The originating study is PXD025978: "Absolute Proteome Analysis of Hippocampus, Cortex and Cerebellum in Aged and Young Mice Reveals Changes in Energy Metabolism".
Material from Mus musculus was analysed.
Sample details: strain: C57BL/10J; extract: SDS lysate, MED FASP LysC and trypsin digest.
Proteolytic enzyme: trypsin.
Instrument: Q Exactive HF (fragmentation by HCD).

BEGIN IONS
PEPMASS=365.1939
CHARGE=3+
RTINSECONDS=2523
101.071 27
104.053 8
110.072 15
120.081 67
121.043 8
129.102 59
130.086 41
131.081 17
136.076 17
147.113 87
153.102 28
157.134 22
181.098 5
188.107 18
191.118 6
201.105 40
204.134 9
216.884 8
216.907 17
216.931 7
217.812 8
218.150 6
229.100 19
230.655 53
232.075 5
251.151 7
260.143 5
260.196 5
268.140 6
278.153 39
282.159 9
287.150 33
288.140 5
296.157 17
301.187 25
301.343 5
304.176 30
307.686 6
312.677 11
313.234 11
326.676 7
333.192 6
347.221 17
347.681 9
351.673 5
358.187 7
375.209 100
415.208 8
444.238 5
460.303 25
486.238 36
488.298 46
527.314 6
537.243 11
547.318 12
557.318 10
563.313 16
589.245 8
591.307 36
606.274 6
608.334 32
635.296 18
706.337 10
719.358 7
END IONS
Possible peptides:
1. FRALCQPMK: 99%
Modifications: none
Intensity explained: 55%
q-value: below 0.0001
Species: Mus musculus
Observed mass: 1092.560 Da
Peak assignments: 147.113 = y1; 120.081 = imm F; 129.102 = y1-H2O; 488.298 = b4; 130.086 = y1-NH3; 201.105 = int PM-CO; 278.153 = y2; 591.307 = b5; 486.238 = y4-NH3; 287.150 = b2-NH3; 304.176 = b2; 101.071 = imm Q; 460.303 = a4; 229.100 = int PM; 296.157 = b5++; 347.221 = a3; 563.313 = a5; 104.053 = imm M; 589.245 = y5-NH3; 719.358 = b6; 358.187 = b3-NH3; 606.274 = y5; 260.143 = y2-H2O; 232.075 = int CQ; 351.673 = b6-NH3++; 444.238 = int RALC